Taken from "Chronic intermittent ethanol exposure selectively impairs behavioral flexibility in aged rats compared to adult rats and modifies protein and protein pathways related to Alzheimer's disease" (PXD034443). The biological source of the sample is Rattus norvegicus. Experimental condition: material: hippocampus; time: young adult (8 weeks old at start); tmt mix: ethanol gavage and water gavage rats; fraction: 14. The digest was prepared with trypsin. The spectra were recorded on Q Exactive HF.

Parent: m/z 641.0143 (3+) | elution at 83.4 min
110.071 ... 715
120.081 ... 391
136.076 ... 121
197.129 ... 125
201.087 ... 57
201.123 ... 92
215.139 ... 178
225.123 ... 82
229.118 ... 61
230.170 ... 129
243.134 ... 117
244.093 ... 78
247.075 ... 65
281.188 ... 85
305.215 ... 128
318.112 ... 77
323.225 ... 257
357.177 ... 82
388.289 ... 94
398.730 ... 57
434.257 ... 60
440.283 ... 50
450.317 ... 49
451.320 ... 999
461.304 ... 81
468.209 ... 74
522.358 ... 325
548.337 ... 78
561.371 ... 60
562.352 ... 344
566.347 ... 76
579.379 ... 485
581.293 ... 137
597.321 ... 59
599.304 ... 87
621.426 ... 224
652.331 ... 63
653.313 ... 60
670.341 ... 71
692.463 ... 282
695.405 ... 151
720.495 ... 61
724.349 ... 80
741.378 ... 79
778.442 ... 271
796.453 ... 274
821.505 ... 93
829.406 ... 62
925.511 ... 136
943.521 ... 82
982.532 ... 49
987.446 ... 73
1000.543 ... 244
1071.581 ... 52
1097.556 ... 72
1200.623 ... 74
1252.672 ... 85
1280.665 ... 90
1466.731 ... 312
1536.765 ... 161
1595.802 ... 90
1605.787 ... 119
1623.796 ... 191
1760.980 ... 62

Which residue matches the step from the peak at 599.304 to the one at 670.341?
Gap of 71.037 observed, consistent with residue mass 71.037 for alanine (A).

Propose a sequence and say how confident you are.
ELENLAAMDLELQK[+304.2071]
Estimated confidence: confident
Other contenders: -

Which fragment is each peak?
215.139  a2
225.123  b2-H2O
243.134  b2
305.215  intact tag
318.112  internal AMD
357.177  internal LEN
451.320  y1
468.209  b4-H2O
561.371  y2-H2O
562.352  y2-NH3
579.379  y2
581.293  b5-H2O
599.304  b5
652.331  b6-H2O
653.313  b6-NH3
670.341  b6
692.463  y3
724.349  b7-NH3
741.378  b7
821.505  y4
987.446  b9

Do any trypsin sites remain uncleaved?
No missed cleavages.

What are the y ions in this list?
y1, y2, y3 and y4.

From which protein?
Secretogranin-1 (Chgb, O35314), residues 653 to 666.